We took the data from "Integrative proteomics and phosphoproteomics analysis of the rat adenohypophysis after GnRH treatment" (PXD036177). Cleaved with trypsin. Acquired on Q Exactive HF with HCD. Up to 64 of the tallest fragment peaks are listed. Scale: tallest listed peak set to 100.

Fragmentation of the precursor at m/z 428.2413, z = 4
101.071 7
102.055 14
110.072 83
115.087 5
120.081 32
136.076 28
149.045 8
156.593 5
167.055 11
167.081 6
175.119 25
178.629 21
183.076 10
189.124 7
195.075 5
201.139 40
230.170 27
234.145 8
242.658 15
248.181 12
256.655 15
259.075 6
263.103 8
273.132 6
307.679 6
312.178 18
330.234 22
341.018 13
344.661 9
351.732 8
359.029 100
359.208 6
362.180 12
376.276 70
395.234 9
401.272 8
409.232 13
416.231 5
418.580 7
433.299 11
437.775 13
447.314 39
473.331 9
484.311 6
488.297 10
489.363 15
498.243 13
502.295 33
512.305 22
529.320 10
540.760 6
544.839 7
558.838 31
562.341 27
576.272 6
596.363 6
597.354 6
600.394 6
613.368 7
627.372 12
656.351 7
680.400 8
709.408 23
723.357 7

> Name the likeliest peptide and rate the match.
[TMT6plex]-EIHAHM[Oxidation]EQLK[TMT6plex]
Conf.: 99%

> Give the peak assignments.
Q immonium 101.07, E immonium 102.06, H immonium 110.07, intact tag 230.17, b_1 359.21, y_1 376.28, b_5(2+) 409.23, y_2 489.36, y_3-NH3 600.39, b_4 680.40